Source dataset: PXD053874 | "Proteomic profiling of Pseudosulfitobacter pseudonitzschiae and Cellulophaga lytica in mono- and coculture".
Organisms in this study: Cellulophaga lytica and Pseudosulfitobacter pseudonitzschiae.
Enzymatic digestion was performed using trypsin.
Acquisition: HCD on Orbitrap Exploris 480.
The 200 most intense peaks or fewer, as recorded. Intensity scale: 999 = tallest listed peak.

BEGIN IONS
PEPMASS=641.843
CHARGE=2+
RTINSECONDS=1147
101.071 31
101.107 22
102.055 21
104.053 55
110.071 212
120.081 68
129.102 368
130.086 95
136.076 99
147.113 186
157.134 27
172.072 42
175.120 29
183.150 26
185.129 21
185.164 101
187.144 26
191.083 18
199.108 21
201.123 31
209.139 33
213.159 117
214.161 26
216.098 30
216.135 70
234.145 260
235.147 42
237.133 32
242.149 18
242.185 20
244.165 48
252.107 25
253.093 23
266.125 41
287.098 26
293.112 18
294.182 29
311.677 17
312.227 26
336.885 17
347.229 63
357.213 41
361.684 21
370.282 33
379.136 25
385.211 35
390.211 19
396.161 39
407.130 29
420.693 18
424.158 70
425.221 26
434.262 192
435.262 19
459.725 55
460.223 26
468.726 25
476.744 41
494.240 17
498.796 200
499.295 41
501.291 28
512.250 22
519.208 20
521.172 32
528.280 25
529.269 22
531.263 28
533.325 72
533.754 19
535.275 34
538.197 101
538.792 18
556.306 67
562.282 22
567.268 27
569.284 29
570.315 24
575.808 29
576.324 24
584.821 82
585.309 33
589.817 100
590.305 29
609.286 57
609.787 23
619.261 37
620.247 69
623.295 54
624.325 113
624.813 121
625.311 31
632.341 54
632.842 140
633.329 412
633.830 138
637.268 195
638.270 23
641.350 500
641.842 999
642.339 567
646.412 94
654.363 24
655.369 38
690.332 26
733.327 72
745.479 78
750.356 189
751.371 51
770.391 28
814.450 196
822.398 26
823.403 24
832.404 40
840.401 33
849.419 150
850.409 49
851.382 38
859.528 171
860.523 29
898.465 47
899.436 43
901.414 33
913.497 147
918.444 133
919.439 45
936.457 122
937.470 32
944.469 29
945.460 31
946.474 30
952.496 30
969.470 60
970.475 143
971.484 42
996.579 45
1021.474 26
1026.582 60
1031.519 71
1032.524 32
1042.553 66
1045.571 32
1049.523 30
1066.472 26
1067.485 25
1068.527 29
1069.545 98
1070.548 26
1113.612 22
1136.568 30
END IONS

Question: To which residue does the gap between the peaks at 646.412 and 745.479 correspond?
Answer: The gap amounts to 99.067; the matching residue is valine (V) at residue mass 99.068.

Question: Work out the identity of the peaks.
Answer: y1 +K at 147.113; y2 +S at 234.145; y3 +L at 347.229; y4 +S at 434.262; y5 +V at 533.325; y6 +I at 646.412; y7 +V at 745.479; y8 +N at 859.528; y9 +H at 996.579; y9^2+ at 498.796; y10^2+ +D at 556.306; y11^2+ +G at 584.821; b2 +NG at 172.072; b3 +D at 287.098; b4 +H at 424.158; b5 +N at 538.197; b6 +V at 637.268; b7 +I at 750.356; b8 +V at 849.419; b8^2+ at 425.221; b9 +S at 936.457; b9^2+ at 468.726; b10 +L at 1049.523; b11 +S at 1136.568; y1-18 at 129.102; y1-17 at 130.086; y2-18 at 216.135; y11-18^2+ at 575.808; b4-17 at 407.130; b5-17 at 521.172; b6-18 at 619.261; b6-17 at 620.247; b7-17 at 733.327; b8-17 at 832.404; b9-18 at 918.444; b9-18^2+ at 459.725; b10-18 at 1031.519; a4 at 396.161; precursor-18^2+ at 632.842; precursor-17^2+ at 633.329; precursor^2+ at 641.842; internal VI-28 at 185.164; internal SL at 201.123; internal VI at 213.159; internal HN at 252.107; internal DH at 253.093; internal VIV at 312.227; imm K at 101.107; imm H at 110.071; internal VI 13C at 214.161; y2 13C at 235.147; y4 13C at 435.262; b9-18^2+ 13C at 460.223; y9^2+ 13C at 499.295; precursor-17^2+ 13C at 633.830; b6 13C at 638.270; precursor^2+ 13C at 642.339; b10-18 13C at 1032.524

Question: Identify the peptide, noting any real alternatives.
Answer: NGDHNVIVSLSK [confident, 99%]